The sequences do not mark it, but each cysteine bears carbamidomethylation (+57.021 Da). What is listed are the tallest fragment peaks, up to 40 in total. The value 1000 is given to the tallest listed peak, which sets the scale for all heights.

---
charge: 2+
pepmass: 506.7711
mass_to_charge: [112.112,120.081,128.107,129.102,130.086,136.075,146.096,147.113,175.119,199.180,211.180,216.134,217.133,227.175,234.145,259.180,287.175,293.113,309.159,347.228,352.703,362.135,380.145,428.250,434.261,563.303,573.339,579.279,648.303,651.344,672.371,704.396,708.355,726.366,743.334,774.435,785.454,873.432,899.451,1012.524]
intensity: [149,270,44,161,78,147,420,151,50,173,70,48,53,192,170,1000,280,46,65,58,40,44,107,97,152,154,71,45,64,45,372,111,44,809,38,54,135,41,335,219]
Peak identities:
a(1): 112.112
Imm-F: 120.081
y(1)-H2O: 129.102
y(1)-NH3: 130.086
Imm-Y: 136.075
y(1): 147.113
y(2)-H2O: 216.134
y(2): 234.145
a(2): 259.180
b(2): 287.175
int. YE: 293.113
y(3): 347.228
int. YES-H2O: 362.135
int. YES: 380.145
y(4): 434.261
y(5): 563.303
b(4): 579.279
b(5)-H2O: 648.303
y(6)-H2O: 708.355
y(6): 726.366
y(7): 873.432
Best match: (+26.02)-LFYESLSK
ID confidence: 75%
Alternative assignments: another sequence or form, probability 25%

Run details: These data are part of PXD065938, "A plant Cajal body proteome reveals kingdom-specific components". Origin (species): Nicotiana benthamiana. Sample details: material: leaf nuclear fractions and isolated Cajal bodies; extract: fluorescence-activated sorted nuclei and particles, crosslink reversed; method: label-free, Orbitrap Exploris 480, top20 HCD; pooled peak list. Digested with trypsin. These are deconvoluted peaks, so an ion of higher charge, the precursor included, can appear at its 1+ m/z.